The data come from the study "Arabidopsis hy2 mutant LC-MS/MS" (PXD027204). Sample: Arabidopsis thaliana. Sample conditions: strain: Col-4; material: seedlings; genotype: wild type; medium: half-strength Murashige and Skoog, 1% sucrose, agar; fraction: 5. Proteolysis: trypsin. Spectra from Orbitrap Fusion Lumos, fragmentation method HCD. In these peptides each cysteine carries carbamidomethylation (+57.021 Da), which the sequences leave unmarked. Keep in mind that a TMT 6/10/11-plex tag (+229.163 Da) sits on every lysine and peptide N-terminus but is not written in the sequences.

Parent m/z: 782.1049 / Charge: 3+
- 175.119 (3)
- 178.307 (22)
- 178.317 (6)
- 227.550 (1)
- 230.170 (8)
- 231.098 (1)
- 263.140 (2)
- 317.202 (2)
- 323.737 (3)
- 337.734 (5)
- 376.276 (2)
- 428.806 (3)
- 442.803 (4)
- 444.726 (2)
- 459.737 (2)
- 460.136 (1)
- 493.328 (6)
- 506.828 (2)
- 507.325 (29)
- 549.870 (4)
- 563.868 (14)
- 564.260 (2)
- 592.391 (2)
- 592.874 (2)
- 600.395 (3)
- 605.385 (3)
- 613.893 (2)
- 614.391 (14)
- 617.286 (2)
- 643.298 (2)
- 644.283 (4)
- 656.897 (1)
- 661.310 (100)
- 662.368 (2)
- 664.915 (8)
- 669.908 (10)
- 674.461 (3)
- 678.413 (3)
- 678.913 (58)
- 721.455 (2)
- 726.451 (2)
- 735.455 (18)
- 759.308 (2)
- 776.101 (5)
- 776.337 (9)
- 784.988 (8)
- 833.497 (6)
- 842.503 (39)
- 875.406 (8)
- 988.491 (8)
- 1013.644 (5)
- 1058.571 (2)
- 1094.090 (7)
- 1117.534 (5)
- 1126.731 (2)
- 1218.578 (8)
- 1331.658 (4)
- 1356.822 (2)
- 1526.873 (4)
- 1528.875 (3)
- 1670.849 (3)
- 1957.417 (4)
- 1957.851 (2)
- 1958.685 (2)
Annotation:
ion	m/z
y1	175.119
y4	564.260
y5	661.310
y6	776.337
y7	875.406
y8	988.491
y9	1117.534
y10	1218.578
y11	1331.658
y14	1670.849
b1	317.202
b2	674.461
b2(2+)	337.734
b4(2+)	442.803
b5	1013.644
b5(2+)	507.325
b6	1126.731
b6(2+)	563.868
b7(2+)	614.391
b8	1356.822
b8(2+)	678.913
b9(2+)	735.455
b10(2+)	784.988
b11(2+)	842.503
y5-H2O	643.298
y5-NH3	644.283
y6-NH3	759.308
b7-H2O(2+)	605.385
b8-H2O(2+)	669.908
b9-H2O(2+)	726.451
b11-H2O(2+)	833.497
p-H2O(3+)	776.101
internal-TE	231.098
whole tag	230.170
First choice: SKPLELTEIVDPTQCR - 0.99
Modified residues: only the fixed ones
Chemical formula: C96[13C]8H176N24[15N]2O32S
Calculated mass: 2343.2874 Da
Explained intensity: 79%
Cleavages seen: 12 of 15
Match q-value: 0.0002
Stretches of unproven order: P3-L4, T13-C15